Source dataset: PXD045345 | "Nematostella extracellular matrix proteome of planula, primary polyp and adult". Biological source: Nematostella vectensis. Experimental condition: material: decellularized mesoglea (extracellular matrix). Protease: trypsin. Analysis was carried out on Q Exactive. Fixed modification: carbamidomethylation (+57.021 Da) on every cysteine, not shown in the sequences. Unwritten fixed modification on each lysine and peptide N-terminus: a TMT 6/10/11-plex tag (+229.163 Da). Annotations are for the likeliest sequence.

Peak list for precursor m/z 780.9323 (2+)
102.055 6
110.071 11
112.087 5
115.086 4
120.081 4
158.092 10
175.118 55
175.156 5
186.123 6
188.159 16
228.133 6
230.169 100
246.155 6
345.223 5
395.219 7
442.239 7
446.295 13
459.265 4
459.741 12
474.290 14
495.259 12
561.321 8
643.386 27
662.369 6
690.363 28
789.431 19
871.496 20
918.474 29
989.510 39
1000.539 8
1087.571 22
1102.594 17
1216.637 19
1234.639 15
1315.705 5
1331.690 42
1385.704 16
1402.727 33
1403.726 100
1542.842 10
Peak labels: {"175.118": "y1", "246.155": "y2", "345.223": "y3", "459.265": "y4", "643.386": "y6", "871.496": "y8", "1000.539": "y9", "1087.571": "y10", "1234.639": "y11", "474.290": "b2", "561.321": "b3", "690.363": "b4", "789.431": "b5", "918.474": "b6", "989.510": "b7", "1102.594": "b8", "1216.637": "b9", "1315.705": "b10", "158.092": "y1-17", "442.239": "y4-17", "446.295": "a2", "662.369": "a4", "228.133": "internal LN", "102.055": "imm(E)", "112.087": "imm(R-17)", "120.081": "imm(F)", "230.169": "intact tag"}
Proposed peptide: PFSEVEALNVAR
Chance of being right: 99%
Theoretical neutral mass: 1559.8510 Da
Organism: Nematostella vectensis
Measured neutral mass: 1559.850 Da